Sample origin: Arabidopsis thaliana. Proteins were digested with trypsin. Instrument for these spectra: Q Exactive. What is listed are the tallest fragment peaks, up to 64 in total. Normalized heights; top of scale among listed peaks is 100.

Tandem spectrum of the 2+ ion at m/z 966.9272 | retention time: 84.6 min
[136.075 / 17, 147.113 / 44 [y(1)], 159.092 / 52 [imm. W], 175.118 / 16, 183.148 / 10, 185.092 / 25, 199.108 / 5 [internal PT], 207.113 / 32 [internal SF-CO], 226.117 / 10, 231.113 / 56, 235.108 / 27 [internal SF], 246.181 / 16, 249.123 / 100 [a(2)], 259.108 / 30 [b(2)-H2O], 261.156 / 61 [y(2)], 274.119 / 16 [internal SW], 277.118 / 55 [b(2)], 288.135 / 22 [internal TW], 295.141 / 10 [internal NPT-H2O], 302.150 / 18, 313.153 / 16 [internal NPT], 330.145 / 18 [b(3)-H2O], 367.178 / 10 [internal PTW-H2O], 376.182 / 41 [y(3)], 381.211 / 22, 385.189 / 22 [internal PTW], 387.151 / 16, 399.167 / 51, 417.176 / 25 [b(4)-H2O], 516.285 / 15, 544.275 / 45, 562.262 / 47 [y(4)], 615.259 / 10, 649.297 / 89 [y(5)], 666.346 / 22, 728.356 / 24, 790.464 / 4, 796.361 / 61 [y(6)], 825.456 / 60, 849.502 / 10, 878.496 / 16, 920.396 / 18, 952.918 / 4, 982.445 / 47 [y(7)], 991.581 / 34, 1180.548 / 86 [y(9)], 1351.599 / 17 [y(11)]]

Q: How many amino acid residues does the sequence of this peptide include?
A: The peptide is 16 residues long.

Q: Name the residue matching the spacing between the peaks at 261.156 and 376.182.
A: The step is 115.026; aspartate (D) has residue mass 115.027 and matches it.

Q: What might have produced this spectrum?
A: EFASFGNPTWFSWDNK (0.99)

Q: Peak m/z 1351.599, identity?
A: Ion: y(11). m/z: 1351.599. Corresponds to the last 11 residues (GNPTWFSWDNK), charge 1+.

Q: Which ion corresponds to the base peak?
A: Peak m/z 249.123 -> a(2): the first 2 residues (EF), charge 1+, minus CO.